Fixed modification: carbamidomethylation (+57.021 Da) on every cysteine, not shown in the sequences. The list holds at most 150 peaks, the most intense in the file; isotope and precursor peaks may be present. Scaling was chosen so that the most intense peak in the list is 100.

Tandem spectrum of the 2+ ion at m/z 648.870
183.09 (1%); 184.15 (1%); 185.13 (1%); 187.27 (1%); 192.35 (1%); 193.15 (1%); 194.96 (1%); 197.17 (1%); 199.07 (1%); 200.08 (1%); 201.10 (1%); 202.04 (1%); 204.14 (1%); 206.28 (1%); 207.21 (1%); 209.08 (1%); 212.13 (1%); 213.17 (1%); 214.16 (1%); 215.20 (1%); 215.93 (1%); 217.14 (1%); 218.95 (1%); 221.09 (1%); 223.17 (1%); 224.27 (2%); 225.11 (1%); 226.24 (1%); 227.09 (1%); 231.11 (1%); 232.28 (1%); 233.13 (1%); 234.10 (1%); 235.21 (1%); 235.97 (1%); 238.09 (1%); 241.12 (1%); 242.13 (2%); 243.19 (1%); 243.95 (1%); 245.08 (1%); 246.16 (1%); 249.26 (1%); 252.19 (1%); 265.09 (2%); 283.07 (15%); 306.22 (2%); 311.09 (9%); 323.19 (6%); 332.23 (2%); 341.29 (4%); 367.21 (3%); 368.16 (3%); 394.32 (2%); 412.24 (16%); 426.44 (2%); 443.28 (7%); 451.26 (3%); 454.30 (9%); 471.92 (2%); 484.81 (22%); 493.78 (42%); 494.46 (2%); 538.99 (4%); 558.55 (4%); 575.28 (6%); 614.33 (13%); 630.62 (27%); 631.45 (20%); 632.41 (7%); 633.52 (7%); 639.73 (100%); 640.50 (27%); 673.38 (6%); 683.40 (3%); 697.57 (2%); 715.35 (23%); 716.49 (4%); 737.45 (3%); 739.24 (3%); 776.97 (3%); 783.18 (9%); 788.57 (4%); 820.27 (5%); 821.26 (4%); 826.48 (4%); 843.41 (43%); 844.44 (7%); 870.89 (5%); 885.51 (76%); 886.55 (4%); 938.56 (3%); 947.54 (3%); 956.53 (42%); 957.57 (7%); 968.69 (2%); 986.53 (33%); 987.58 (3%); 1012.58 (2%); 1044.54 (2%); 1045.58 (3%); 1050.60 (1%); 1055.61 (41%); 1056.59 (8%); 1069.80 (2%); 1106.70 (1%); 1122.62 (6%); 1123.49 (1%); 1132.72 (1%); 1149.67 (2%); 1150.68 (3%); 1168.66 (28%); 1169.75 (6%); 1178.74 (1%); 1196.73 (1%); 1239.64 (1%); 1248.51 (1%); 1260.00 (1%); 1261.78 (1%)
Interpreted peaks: 451.26 [y3 +FER], 614.33 [y4 +Y], 715.35 [y5 +T], 843.41 [y6 +Q], 956.53 [y7 +I], 1055.61 [y8 +V], 1168.66 [y9 +L], 341.29 [b3 +KLV], 454.30 [b4 +I], 683.40 [b6 +QT], 1122.62 [b9 +YFE], 826.48 [y6-17], 938.56 [y7-18], 1150.68 [y9-18], 224.27 [b2-18], 323.19 [b3-18], 426.44 [a4], 639.73 [p-18^2+], 716.49 [y5 iso1], 844.44 [y6 iso1], 957.57 [y7 iso1], 1056.59 [y8 iso1], 1123.49 [b9 iso1], 1169.75 [y9 iso1]
Peptide: KLVIQTYFER [very high]
Calculated mass: 1295.7238 Da; Share of listed intensity explained: 46%; Bond coverage: 8 of 9; Protein: 5-methyltetrahydropteroyltriglutamate--homocysteine methyltransferase (metE, A6QE38)

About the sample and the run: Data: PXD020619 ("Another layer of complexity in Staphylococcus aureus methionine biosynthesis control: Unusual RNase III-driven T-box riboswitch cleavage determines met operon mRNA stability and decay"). The sample material stems from Staphylococcus aureus subsp. aureus str. Newman. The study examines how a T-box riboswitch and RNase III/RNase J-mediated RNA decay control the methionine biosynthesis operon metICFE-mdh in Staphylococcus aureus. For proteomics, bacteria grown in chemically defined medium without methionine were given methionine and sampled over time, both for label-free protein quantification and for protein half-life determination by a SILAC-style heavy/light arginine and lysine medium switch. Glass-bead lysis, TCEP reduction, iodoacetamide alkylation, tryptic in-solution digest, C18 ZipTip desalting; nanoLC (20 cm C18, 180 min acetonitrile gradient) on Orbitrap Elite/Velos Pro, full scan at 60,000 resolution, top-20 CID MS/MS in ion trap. Experimental condition: strain: Newman; material: cells; medium: chemically defined medium without methionine; treatment: methionine addition after methionine deprivation; dose: 10 mM methionine. The sample was digested using trypsin. Fragment tolerance: 0.5 m/z.